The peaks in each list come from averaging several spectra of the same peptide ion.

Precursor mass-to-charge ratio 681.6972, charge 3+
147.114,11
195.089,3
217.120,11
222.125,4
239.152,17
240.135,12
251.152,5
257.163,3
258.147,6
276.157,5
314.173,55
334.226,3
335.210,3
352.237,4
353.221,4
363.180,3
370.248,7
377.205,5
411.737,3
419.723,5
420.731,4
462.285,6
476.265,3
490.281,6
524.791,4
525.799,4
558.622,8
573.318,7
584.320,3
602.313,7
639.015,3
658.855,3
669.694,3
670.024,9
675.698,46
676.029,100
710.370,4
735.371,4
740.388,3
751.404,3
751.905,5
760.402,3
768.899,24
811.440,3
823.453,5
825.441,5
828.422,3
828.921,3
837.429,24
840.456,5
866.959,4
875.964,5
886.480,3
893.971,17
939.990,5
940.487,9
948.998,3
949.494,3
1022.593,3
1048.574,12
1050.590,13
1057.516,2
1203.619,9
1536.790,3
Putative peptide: QKLHGYLPSRQPNFTEK, 99%
Monoisotopic mass: 2042.0698 Da | Explained intensity: 69% | Protein match: Pyruvate dehydrogenase E1 component (aceE, P0AFG8) | Location: 457-473 | Organism: Escherichia coli | Order not fixed by the main ion series: P8-Q11, P12-F14
Interpreted peaks: y1 147.114, internal-HG 195.089, b2-H2O 239.152, b2-NH3 240.135, internal-LH 251.152, b2 257.163, y2-H2O 258.147, y2 276.157, b3-H2O 352.237, b3-NH3 353.221, b3 370.248, y3 377.205, b7-H2O²⁺ 411.737, b4-NH3 490.281, y14³⁺ 558.622, y10²⁺ 602.313, y16³⁺ 639.015, y11²⁺ 658.855, p-H2O³⁺ 675.698, p-NH3³⁺ 676.029, b6-NH3 710.370, y6 735.371, y12²⁺ 740.388, b13-H2O²⁺ 751.404, b13-NH3²⁺ 751.905, y13²⁺ 768.899, b7-NH3 823.453, b14-NH3²⁺ 825.441, y14-H2O²⁺ 828.422, y14-NH3²⁺ 828.921, y14²⁺ 837.429, b15-NH3²⁺ 875.964, y15²⁺ 893.971, b16-H2O²⁺ 939.990, b16-NH3²⁺ 940.487, b16²⁺ 948.998, b16²⁺ M+1 949.494, y10 1203.619, y13 1536.790

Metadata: Species of origin: Escherichia coli. The experiment used HCD for fragmentation.